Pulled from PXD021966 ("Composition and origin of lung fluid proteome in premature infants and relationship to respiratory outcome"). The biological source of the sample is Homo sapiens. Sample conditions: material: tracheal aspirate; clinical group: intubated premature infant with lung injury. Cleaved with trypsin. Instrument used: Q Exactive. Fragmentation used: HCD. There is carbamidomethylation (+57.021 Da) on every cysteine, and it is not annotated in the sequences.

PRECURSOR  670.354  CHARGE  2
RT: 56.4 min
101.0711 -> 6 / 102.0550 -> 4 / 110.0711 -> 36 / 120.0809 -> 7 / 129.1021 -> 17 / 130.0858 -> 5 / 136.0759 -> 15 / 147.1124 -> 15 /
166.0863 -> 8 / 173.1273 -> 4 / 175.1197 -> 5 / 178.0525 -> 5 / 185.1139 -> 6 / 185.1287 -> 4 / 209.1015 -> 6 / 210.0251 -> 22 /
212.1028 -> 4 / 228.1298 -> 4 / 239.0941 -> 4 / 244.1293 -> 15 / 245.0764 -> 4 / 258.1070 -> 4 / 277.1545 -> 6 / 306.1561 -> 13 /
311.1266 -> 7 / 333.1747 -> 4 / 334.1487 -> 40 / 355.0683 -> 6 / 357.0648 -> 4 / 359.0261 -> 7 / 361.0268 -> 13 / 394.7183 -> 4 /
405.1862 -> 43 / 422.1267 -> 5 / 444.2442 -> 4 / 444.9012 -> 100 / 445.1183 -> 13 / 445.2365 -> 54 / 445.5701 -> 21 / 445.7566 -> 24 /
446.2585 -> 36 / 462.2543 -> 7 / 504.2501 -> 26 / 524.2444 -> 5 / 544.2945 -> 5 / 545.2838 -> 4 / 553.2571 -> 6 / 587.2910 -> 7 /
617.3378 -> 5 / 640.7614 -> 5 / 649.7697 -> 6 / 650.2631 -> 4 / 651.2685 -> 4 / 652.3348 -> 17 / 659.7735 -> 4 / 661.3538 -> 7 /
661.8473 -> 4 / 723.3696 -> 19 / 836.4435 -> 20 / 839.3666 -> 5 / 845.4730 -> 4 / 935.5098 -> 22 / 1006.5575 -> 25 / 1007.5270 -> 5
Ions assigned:
- 147.1124: y1 +K
- 333.1747: y3 +GE
- 553.2571: y5 +GY
- 652.3348: y6 +V
- 723.3696: y7 +A
- 836.4435: y8 +L
- 935.5098: y9 +V
- 1006.5575: y10 +A
- 334.1487: b3 +VN(-17.03)H
- 405.1862: b4 +A
- 504.2501: b5 +V
- 617.3378: b6 +L
- 1007.5270: b10
- 129.1021: y1-H2O
- 130.0858: y1-NH3
- 306.1561: a3
- 661.3538: precursor-H2O²⁺
- 661.8473: precursor-NH3²⁺
- 102.0550: immonium E
- 110.0711: immonium H
- 136.0759: immonium Y
Top candidate: VN(-17.03)HAVLAVGYGEK
Confidence in the match: fair